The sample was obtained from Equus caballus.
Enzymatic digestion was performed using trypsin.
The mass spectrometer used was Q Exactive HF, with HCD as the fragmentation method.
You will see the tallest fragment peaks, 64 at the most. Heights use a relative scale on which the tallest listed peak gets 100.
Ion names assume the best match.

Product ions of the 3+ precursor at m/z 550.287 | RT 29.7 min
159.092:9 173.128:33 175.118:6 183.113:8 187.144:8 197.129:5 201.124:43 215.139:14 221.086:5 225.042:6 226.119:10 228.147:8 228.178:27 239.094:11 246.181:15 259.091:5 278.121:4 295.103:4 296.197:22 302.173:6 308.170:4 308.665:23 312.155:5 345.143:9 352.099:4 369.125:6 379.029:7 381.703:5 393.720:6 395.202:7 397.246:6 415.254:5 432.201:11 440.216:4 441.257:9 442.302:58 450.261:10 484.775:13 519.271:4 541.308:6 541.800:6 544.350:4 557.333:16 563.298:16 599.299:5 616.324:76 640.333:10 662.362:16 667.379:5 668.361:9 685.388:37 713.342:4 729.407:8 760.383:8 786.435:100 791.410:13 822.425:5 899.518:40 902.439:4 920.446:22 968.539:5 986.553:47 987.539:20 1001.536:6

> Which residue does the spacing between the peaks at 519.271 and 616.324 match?
A residue mass of 97.053, that of proline (P), matches the observed gap of 97.053.

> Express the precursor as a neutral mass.
1647.839 Da; that is (m/z − 1.00728) times 3.

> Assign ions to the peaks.
175.118: y1 | 519.271: y4 | 616.324: y5 | 308.665: y5^2 | 729.407: y6 | 308.170: b3 | 395.202: b4 | 563.298: b6 | 662.362: b7 | 791.410: b8 | 920.446: b9 | 599.299: y5-NH3 | 902.439: b9-H2O

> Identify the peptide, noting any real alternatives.
VHASPAVEEIPMNVR (very high)
Probably mixed in: LSLTQDPVVK/2 at m/z 550.32, with 201.124: b2 | 246.181: y2 | 415.254: b4 | 442.302: y4 | 557.333: y5 | 685.388: y6 | 786.435: y7 | 899.518: y8 | 986.553: y9